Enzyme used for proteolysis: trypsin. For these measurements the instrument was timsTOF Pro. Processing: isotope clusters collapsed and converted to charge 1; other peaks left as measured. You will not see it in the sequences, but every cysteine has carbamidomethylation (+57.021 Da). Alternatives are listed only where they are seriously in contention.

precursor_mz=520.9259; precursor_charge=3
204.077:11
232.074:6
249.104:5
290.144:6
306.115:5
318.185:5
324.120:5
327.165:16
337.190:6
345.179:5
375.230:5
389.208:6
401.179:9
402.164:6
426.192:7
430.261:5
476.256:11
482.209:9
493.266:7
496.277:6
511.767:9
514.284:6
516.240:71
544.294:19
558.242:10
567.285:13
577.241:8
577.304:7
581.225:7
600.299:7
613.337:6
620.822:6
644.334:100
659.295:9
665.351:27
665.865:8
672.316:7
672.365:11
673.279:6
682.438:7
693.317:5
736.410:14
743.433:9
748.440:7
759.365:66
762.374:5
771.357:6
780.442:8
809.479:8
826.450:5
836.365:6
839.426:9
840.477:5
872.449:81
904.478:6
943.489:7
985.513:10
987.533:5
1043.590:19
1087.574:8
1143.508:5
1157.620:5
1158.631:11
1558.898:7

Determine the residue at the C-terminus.
Arginine, i.e. R.

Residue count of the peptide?
14 residues.

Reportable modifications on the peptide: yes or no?
Negative.

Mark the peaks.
{"290.14": "y(2)", "516.24": "y(4)", "644.33": "y(5)", "759.37": "y(6)", "872.45": "y(7)", "985.51": "y(8)", "493.27": "y(8)++", "1157.62": "y(10)", "665.35": "y(12)++", "232.07": "b(2)", "401.18": "y(3)-H2O", "402.16": "y(3)-NH3", "620.82": "y(11)-H2O++", "204.08": "a(2)"}

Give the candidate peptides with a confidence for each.
CAATATILDKPEDR
Confidence in the match: 0.99